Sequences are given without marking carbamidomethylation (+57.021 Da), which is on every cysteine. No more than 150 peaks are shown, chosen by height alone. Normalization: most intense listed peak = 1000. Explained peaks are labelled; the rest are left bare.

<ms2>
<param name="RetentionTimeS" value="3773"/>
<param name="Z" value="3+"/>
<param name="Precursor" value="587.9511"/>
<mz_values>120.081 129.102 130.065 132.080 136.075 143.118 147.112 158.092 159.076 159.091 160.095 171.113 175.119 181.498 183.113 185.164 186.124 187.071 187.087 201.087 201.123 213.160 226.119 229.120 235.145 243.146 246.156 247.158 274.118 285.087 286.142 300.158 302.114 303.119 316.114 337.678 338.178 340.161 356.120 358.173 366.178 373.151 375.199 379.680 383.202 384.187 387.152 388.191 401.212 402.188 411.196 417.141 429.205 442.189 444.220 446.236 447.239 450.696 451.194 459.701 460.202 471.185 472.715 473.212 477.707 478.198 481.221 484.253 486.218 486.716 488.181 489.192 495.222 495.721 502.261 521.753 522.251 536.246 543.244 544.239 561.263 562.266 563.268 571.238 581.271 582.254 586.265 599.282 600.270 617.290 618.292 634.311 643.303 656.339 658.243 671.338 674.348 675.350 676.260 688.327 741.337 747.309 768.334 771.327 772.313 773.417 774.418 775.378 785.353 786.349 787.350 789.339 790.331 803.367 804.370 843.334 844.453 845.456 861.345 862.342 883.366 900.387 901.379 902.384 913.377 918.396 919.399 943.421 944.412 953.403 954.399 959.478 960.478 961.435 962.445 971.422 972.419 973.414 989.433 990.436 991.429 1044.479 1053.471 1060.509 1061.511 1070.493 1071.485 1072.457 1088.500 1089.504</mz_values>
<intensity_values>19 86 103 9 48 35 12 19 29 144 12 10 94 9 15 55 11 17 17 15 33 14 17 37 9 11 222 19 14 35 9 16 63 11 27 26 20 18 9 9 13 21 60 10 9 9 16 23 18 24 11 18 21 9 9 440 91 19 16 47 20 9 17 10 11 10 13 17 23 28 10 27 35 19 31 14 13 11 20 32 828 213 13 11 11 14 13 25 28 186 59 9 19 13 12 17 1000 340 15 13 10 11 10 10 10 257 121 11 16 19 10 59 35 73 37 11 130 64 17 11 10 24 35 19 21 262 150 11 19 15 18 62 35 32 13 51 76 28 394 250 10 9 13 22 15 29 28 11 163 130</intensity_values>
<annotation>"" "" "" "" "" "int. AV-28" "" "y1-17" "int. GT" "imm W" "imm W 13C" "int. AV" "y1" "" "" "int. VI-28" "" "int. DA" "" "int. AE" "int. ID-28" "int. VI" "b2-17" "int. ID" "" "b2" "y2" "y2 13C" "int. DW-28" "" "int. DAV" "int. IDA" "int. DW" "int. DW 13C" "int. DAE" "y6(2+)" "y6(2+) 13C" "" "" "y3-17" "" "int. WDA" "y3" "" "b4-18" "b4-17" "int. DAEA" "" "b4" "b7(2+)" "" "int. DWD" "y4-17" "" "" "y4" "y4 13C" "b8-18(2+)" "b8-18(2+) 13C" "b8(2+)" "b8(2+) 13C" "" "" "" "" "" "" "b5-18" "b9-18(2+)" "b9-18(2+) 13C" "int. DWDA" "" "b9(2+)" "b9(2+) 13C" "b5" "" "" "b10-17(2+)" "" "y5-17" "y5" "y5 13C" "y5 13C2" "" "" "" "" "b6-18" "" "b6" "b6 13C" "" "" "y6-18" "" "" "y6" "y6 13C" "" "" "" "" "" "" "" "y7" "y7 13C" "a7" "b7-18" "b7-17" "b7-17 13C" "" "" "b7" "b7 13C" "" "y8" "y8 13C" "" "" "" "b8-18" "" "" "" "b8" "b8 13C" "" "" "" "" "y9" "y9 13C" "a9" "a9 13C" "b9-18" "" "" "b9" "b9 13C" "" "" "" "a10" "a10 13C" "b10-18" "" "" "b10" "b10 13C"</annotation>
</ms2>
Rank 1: KNGTTDWDAVIDAEAR, 0.99
Formula: C74H116N22O28 | Theoretical neutral mass: 1760.8329 Da | Matched intensity: 85% | Bonds covered: 13 of 15 | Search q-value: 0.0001 | Precursor neutral mass: 1760.831 Da | Residues the ladder does not order: K1-N2, G3-T4

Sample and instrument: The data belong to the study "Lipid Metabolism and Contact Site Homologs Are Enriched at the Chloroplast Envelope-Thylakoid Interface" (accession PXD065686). Sample: Lathyrus oleraceus. Digestion protease: trypsin. The data come from Orbitrap Eclipse.